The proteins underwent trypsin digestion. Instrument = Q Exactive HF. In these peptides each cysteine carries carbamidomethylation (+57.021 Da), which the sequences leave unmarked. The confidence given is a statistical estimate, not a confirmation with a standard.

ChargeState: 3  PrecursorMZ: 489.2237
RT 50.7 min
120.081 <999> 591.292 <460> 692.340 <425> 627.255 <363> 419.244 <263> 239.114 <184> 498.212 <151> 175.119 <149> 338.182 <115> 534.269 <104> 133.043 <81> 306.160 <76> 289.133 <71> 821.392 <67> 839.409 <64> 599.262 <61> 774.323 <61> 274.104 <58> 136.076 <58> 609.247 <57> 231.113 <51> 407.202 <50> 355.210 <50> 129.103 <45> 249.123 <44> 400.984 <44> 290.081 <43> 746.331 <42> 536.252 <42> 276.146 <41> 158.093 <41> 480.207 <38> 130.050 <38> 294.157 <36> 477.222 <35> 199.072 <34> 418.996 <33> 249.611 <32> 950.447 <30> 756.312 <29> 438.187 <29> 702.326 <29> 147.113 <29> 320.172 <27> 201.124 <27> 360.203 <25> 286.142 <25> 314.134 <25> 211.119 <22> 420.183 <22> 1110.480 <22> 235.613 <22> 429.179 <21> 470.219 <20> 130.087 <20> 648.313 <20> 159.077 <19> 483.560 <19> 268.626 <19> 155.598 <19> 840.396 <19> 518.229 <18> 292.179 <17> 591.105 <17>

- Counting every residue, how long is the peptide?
  Length: 12 residues.

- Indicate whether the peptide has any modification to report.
  No reportable modification.

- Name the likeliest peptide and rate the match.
  HTVCEFTGDIMR
Chance of being right: 0.99

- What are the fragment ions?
  120.081,imm(F)
133.043,imm(C(cam))
158.093,y1-NH3
159.077,internal-TG
175.119,y1
201.124,internal-TV
211.119,a2
231.113,internal-FT-H2O
239.114,b2
249.123,internal-FT
249.611,b4++
274.104,internal-TGD
286.142,internal-GDI
289.133,y2-NH3
290.081,internal-CE
306.160,y2
314.134,b5++
320.172,b3-H2O
338.182,b3
419.244,y3
429.179,b7-H2O++
438.187,b7++
470.219,a4
480.207,b4-H2O
498.212,b4
534.269,y4
591.292,y5
599.262,a5
609.247,b5-H2O
627.255,b5
692.340,y6
746.331,a6
756.312,b6-H2O
774.323,b6
821.392,y7-H2O
839.409,y7
950.447,y8-H2O
1110.480,y9-H2O

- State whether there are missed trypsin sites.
  Count: 0.

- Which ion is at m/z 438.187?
  At m/z 438.187 the ion is b7++, which denotes the first 7 residues (HTVCEFT), charge 2+.